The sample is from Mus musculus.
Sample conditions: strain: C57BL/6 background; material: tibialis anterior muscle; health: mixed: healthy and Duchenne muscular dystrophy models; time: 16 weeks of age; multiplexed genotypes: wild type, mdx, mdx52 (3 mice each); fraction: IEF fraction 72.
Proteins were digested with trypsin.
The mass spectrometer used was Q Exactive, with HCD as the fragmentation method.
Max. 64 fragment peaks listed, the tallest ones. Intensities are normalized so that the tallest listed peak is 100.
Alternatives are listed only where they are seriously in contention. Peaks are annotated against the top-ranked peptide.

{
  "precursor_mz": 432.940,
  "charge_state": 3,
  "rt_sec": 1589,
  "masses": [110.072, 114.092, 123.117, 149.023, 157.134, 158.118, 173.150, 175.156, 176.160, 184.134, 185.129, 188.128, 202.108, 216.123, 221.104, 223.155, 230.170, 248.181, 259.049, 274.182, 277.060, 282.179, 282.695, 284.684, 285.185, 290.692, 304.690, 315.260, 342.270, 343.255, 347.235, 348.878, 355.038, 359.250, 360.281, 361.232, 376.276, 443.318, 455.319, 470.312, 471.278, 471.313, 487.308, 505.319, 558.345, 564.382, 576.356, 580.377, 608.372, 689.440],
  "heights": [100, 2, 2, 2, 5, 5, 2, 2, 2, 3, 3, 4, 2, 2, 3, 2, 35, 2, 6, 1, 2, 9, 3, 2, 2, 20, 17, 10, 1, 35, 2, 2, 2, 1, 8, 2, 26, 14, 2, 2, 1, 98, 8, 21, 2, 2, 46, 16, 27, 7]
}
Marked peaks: 376.276 = y1, 505.319 = y2, 576.356 = y3, 689.440 = y4, 343.255 = b1, 471.313 = b2, 608.372 = b3, 304.690 = b3^2, 361.232 = b4^2, 359.250 = y1-17, 487.308 = y2-18, 558.345 = y3-18, 315.260 = a1, 443.318 = a2, 580.377 = a3, 157.134 = internal LA-28, 185.129 = internal LA, 110.072 = Imm-H, 230.170 = whole tag
Best candidate: [+229.1629]-LQHLAEK[+229.1629]
Est. probability: 99%
Calculated monoisotopic mass: 1295.7967 Da
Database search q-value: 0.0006
Protein match: Alpha-actinin-3 (Actn3, O88990)
Residues: 405-411
Species: Mus musculus
Measured neutral mass: 1295.798 Da
Stretches of unproven order: none